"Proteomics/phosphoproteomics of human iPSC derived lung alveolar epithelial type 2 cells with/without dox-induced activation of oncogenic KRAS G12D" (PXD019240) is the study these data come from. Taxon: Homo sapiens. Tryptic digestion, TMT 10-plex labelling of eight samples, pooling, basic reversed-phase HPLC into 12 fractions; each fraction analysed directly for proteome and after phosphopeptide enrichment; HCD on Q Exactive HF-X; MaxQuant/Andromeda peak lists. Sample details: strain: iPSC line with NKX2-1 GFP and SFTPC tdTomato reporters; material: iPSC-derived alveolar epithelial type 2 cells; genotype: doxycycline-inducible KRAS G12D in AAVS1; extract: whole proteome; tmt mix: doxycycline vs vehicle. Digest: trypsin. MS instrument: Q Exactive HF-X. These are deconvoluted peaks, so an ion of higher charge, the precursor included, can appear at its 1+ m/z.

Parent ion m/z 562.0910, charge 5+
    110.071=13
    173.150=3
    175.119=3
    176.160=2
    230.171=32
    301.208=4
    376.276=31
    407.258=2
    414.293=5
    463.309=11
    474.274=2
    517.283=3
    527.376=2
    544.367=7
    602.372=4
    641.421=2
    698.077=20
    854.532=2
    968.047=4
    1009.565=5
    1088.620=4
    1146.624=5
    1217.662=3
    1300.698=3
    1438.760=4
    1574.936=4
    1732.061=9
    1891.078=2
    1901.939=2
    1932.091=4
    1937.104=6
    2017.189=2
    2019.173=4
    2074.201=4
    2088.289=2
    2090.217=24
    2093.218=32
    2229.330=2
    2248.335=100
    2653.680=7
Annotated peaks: 110.071 (H immonium), 175.119 (y1), 230.171 (intact tag), 301.208 (b1), 414.293 (b2), 527.376 (b3), 641.421 (b4), 1009.565 (y7), 1146.624 (y8), 1217.662 (y9), 1300.698 (y10-CH4SO)
Candidate: (+229.16)-ALLNNSHYYHM(+15.99)AHGK(+229.16)DFASR (confidence 90%)
Molecular formula: C119[13C]8H190N34[15N]2O34S; Bonds covered: 8 of 19; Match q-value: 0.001; Source protein: Dihydrolipoyl dehydrogenase, mitochondrial (DLD, P09622); Residues: 90-109; Taxon: Homo sapiens